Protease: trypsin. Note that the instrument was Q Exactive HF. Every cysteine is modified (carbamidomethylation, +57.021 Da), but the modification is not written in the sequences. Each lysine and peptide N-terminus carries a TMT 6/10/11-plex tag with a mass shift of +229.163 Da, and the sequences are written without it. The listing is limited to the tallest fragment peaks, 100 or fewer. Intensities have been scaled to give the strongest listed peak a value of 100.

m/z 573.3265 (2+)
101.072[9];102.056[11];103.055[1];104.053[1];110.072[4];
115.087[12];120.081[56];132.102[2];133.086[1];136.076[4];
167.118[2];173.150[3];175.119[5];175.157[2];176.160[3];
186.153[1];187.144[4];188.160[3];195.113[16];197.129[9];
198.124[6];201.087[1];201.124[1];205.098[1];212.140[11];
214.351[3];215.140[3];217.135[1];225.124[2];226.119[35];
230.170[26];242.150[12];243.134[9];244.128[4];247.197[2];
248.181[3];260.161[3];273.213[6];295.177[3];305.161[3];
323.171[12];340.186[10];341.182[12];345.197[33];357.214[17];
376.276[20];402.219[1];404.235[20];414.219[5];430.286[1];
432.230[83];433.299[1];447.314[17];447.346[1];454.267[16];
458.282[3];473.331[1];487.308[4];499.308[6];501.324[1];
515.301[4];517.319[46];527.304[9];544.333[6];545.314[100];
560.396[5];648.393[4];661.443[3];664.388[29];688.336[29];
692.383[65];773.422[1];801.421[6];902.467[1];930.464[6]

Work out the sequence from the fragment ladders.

Neutral mass 1144.638 Da (precursor m/z 573.3265, 2+).

The y series goes from the C-terminus, and its starting value is water plus a proton (19.018):
y1 132.102: +113.084 = L/I
y2 260.161: +128.059 = Q
y3 357.214: +97.053 = P
y4 454.267: +97.053 = P
Subtract the last y ion from the whole peptide (MH+): 691.38 = a gap (residues unknown)

b-ion ladder, read starting at the N-terminus, from a single proton (1.007):
b1 345.197: +344.190 = D with the terminal +229.16
b2 432.230: +87.033 = S
b3 545.314: +113.084 = L/I
b4 692.383: +147.069 = F

With a calculated mass of 1144.633 Da, DSIFPPQI is the matched peptide. The mass differences alone cannot distinguish L from I.

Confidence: confident, 99%
Fragment assignments: y1 +I at 132.102; y2 +Q at 260.161; y3 +P at 357.214; y4 +P at 454.267; b1 +D at 345.197; b2 +S at 432.230; b3 +I at 545.314; b4 +F at 692.383; y2-H2O at 242.150; y2-NH3 at 243.134; y3-NH3 at 340.186; b2-H2O at 414.219; b3-H2O at 527.304; a2 at 404.235; a3 at 517.319; a4 at 664.388; int PP-CO at 167.118; int PP at 195.113; int PQ-CO at 198.124; int SI at 201.124; int PQ at 226.119; int PPQ at 323.171; imm. Q at 101.072; imm. F at 120.081; intact tag at 230.170